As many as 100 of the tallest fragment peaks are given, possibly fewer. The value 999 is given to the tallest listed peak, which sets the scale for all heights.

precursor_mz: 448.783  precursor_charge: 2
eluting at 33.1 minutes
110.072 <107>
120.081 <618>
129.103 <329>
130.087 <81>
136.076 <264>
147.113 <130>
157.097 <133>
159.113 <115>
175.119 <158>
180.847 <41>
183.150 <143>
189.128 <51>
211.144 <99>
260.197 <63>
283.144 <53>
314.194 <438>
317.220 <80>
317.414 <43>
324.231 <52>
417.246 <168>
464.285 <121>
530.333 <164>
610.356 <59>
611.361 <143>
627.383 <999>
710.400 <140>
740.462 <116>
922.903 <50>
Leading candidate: GVIPLLER, 0.99
Mods: none | Chemical formula: C41H73N11O11 | Theoretical neutral mass: 895.5491 Da | Intensity explained: 58% | Backbone bonds with an ion: 5 of 7 | Order not fixed by the main ion series: G1-V2, L6-E7
Fragment matches:
* 175.119 = y1
* 417.246 = y3
* 530.333 = y4
* 627.383 = y5
* 314.194 = y5²⁺
* 740.462 = y6
* 157.097 = b2
* 610.356 = y5-NH3
* 129.103 = a2
* 183.150 = int. IP-CO
* 211.144 = int. IP
* 324.231 = int. IPL

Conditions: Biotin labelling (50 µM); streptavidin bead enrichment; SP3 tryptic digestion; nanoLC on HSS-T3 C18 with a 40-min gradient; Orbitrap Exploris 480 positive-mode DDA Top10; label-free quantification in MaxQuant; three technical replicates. The sample: organism: Plasmodium falciparum; strain: NF54; extract: streptavidin pull-down of biotinylated proteins; method: nanoLC-MS/MS Orbitrap Exploris 480 DDA positive mode. Enzyme used for proteolysis: trypsin. Fragmentation by HCD.